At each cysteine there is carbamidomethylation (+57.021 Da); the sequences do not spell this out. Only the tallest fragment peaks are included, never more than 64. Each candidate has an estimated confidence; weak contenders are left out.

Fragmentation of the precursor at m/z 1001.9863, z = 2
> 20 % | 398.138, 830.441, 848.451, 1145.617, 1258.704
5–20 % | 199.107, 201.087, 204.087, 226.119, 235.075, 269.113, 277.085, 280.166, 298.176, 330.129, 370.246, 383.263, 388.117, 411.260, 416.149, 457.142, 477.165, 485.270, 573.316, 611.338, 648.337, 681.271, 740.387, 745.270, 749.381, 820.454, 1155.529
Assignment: KQIDYTVPTVIAEEM(ox)SY, probability 99%
Modified residues: oxidation on M15 | Formula: C89H139N19O31S | Calculated mass: 2001.9605 Da | Intensity explained: 88% | Protein: Transmembrane protein 106B (Tmem106b, Q80X71) | Residues: 194-210 | Organism: Mus musculus | Neutral mass: 2001.958 Da | Residues the ladder does not order: K1-I3, P8-V10, A12-E14, S16-Y17
Explained peaks:
199.107,PT internal
201.087,AE internal
235.075,M(ox)S internal
269.113,y2+
277.085,EM(ox) internal
280.166,TVP-H2O internal
298.176,TVP internal
330.129,AEE internal
370.246,b3+
398.138,y3-H2O+
411.260,PTVI internal
416.149,y3+
477.165,AEEM(ox) internal
485.270,b4+
573.316,b10++
611.338,PTVIAE internal
648.337,b5+
681.271,y6-CH4SO+
745.270,y6+
749.381,b6+
820.454,a7+
830.441,b7-H2O+
848.451,b7+
1145.617,b10+
1155.529,y10+
1258.704,b11+

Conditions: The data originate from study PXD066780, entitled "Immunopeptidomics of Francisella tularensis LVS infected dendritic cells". The study identifies MHC class II peptides from Francisella tularensis presented by mouse bone marrow-derived dendritic cells infected with the LVS strain or its dsbA deletion mutant, with lipopolysaccharide-stimulated uninfected cells as controls. It also compares the proteomes of in vitro cultured LVS and LVS dsbA mutant bacteria by label-free quantitation. The peptides were analyzed without enzymatic digestion. MS/MS acquired on Q Exactive.